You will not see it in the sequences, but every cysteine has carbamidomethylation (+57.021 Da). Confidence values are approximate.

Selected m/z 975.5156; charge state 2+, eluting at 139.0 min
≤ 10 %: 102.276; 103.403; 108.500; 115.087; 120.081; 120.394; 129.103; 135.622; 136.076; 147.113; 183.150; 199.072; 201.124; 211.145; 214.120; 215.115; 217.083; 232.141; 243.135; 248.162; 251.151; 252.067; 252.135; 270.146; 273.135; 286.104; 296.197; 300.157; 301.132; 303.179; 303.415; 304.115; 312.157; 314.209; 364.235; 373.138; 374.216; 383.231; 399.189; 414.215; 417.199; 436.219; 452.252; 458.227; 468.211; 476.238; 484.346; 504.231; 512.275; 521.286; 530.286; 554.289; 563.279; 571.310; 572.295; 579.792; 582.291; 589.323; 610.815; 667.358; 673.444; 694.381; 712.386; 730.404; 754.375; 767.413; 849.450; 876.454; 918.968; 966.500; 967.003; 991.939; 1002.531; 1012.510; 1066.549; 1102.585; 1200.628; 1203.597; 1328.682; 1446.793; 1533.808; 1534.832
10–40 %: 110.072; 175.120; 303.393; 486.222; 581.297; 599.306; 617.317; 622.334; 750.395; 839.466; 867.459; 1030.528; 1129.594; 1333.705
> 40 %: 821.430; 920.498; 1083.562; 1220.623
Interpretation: LSSESLLHYVAQTFAAGR
Estimated confidence: very strong
PTMs: none
Chemical formula: C87H136N24O27
Calculated monoisotopic mass: 1949.0007 Da
Mass error: +8.2 ppm
Share of listed intensity explained: 80%
Bonds covered: 16 of 17
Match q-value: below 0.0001
Measured neutral mass: 1949.017 Da
Order not shown by the fragments: S3-E4
Labelled peaks: 175.120 -> y1, 232.141 -> y2, 303.179 -> y3, 374.216 -> y4, 521.286 -> y5, 622.334 -> y6, 750.395 -> y7, 821.430 -> y8, 920.498 -> y9, 1083.562 -> y10, 1220.623 -> y11, 610.815 -> y11(2+), 1333.705 -> y12, 667.358 -> y12(2+), 1446.793 -> y13, 767.413 -> y14(2+), 918.968 -> y17(2+), 201.124 -> b2, 417.199 -> b4, 504.231 -> b5, 617.317 -> b6, 730.404 -> b7, 867.459 -> b8, 1030.528 -> b9, 1129.594 -> b10, 1200.628 -> b11, 1328.682 -> b12, 215.115 -> y2-NH3, 1203.597 -> y11-NH3, 270.146 -> b3-H2O, 399.189 -> b4-H2O, 486.222 -> b5-H2O, 599.306 -> b6-H2O, 712.386 -> b7-H2O, 849.450 -> b8-H2O, 1012.510 -> b9-H2O, 476.238 -> a5, 589.323 -> a6, 839.466 -> a8, 1002.531 -> a9, 966.500 -> precursor-H2O(2+), 967.003 -> precursor-NH3(2+), 199.072 -> int SE-H2O, 217.083 -> int SE, 251.151 -> int LH, 273.135 -> int HY-CO, 286.104 -> int SSE-H2O, 296.197 -> int SLL-H2O, 301.132 -> int HY, 304.115 -> int SSE, 314.209 -> int SLL, 364.235 -> int LLH, 414.215 -> int LHY, 110.072 -> H immonium, 120.081 -> F immonium, 136.076 -> Y immonium

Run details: Source organism: Drosophila melanogaster. The proteins were cleaved with trypsin. The spectra were recorded with HCD fragmentation.